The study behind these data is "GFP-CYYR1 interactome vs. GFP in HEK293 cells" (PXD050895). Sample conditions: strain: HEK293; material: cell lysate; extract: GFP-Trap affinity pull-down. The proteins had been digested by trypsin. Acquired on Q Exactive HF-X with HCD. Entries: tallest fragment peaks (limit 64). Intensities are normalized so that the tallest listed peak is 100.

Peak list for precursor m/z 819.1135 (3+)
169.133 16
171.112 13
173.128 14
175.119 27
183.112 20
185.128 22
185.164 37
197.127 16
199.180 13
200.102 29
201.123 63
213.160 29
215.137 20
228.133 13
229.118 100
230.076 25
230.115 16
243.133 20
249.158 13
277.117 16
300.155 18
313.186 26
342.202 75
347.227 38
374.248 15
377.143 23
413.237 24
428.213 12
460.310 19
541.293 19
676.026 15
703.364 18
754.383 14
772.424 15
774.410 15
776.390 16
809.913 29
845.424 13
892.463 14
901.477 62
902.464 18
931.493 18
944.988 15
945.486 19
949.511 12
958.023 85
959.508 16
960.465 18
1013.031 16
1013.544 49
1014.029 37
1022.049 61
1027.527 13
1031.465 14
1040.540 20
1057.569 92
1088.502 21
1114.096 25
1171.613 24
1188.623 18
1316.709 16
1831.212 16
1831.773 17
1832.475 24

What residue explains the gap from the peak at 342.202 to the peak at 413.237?
That is a gap of 71.035, so it matches alanine (A) (residue mass 71.037).

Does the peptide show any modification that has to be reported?
No, nothing to report.

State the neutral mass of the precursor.
2454.319 Da, found by subtracting 1.00728 from the m/z and multiplying the difference by 3.

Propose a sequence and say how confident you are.
LDIAQLEENLKEKNDEILSLK, firm, 99%

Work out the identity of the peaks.
internal IA (185.128) | internal AQ (200.102) | a2 (201.123) | internal LE-CO (215.137) | internal NL (228.133) | b2 (229.118) | internal ND (230.076) | internal LE (243.133) | internal DIA (300.155) | internal IAQ (313.186) | b3 (342.202) | y3 (347.227) | b4 (413.237) | internal DIAQ (428.213) | y4 (460.310) | b5 (541.293) | y13++ (772.424) | y15-H2O++ (892.463) | y15++ (901.477) | y8 (931.493) | y16-NH3++ (949.511) | y16++ (958.023) | y17-H2O++ (1013.031) | y17-NH3++ (1013.544) | y17++ (1022.049) | y18++ (1057.569) | y19++ (1114.096) | y20++ (1171.613) | y10 (1188.623) | y11 (1316.709)